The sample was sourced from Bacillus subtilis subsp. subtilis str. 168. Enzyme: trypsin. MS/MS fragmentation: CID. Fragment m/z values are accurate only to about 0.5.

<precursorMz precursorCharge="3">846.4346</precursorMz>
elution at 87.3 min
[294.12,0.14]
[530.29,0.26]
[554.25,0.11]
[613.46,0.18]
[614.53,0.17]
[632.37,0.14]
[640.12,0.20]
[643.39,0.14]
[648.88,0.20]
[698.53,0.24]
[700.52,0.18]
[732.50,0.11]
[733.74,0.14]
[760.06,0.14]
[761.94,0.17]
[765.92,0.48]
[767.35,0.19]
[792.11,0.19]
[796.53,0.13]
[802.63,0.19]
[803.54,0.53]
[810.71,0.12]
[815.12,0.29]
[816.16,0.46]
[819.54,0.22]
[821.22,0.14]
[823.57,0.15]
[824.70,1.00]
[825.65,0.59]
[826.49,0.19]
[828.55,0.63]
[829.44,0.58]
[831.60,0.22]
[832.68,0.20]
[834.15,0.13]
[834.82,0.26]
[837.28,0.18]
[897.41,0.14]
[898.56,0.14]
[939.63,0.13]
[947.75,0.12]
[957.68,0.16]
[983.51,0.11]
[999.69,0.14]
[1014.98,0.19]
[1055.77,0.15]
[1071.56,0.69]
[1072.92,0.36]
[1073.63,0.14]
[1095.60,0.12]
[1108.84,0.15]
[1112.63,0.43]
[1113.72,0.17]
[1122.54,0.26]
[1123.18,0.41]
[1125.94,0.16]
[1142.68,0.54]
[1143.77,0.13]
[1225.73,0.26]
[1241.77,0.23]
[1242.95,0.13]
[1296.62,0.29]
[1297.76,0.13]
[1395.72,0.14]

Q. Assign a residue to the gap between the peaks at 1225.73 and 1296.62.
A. The gap comes to 70.89. The residue that fits is alanine (A), residue mass 71.04.

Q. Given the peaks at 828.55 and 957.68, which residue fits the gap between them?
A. The interval measures 129.13 and matches glutamate (E), residue mass 129.04.

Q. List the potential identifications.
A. LEYRGYDSAGIAVANEQGIHVFK
Match probability: 0.99

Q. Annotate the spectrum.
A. [(294.12, "y2"), (530.29, "y4"), (613.46, "b11++"), (640.12, "b12-H2O++"), (643.39, "y5"), (648.88, "b12++"), (698.53, "b13++"), (700.52, "y6"), (765.92, "y21+++"), (821.22, "y16++"), (828.55, "y7"), (897.41, "b7"), (957.68, "y8"), (1071.56, "y9"), (1072.92, "b20++"), (1095.60, "b10-NH3"), (1112.63, "b10"), (1113.72, "b10 M+1"), (1122.54, "b21++"), (1142.68, "y10"), (1143.77, "y10 M+1"), (1225.73, "b11"), (1241.77, "y11"), (1242.95, "y11 M+1"), (1296.62, "b12"), (1297.76, "b12 M+1"), (1395.72, "b13")]

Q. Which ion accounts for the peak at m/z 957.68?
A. m/z 957.68 = y8; the last 8 residues (EQGIHVFK), charge 1+.

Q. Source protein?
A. Glutamine--fructose-6-phosphate aminotransferase [isomerizing] (glmS, P0CI73), residues 24 to 46.

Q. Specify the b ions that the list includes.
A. b7, b10, b11, b12, b13, b20 and b21.